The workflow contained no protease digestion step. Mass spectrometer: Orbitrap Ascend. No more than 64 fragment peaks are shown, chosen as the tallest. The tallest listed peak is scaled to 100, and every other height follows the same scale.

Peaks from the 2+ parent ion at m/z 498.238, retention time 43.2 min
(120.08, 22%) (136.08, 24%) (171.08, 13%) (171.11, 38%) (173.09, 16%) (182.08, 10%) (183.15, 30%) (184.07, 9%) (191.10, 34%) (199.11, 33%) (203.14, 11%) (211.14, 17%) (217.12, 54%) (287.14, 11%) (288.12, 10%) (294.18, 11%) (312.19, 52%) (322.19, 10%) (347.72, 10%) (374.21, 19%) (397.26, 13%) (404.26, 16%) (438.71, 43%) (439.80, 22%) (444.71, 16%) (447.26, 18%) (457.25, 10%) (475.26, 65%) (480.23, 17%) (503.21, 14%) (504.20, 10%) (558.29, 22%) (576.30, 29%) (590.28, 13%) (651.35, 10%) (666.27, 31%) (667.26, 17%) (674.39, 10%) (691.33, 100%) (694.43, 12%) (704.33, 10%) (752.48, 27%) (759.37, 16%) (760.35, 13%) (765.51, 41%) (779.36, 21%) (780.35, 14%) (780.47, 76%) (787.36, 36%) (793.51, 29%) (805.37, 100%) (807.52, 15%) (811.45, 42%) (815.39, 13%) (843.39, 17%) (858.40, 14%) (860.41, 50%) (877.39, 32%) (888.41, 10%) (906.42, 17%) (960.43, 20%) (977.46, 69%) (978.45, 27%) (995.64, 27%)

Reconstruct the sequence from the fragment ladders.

Charge 2+ and m/z 498.238 put the neutral mass of the precursor at 994.461 Da.

b-ion ladder, read starting at the N-terminus, from a single proton (1.007):
b2 199.11: +198.10 = a gap that fits P + T (order open)
b3 312.19: +113.08 = L/I
b4 475.26: +163.07 = Y
b5 576.30: +101.04 = T
b6 691.33: +115.03 = D
b7 805.37: +114.04 = N
b8 906.42: +101.05 = T
Remaining mass between the last b ion and MH+ - H2O: 71.04 = A

Sequence with mass gaps: <gap 198.10>LYTDNTA. Each L may be isoleucine.

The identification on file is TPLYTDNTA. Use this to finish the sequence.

198.10 Da is TP, whose residues add up to 198.100.
Total: 994.461 Da calculated, 994.461 Da from the precursor.

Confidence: high, 98%
Interpreted peaks: imm(Y) 136.08; a_2 171.11; y_2-H2O 173.09; int. PL-CO 183.15; y_2 191.10; b_2 199.11; int. PL 211.14; y_3-H2O 287.14; y_3-NH3 288.12; b_3-H2O 294.18; b_3 312.19; int. PLY 374.21; a_4 447.26; b_4-H2O 457.25; b_4 475.26; y_5-H2O 503.21; b_5-H2O 558.29; b_5 576.30; int. PLYTD 590.28; y_6-H2O 666.27; y_6-NH3 667.26; b_6 691.33; int. PLYTDN 704.33; y_7-H2O 779.36; y_7-NH3 780.35; b_7-H2O 787.36; b_7 805.37; y_8-NH3 877.39; b_8-H2O 888.41; b_8 906.42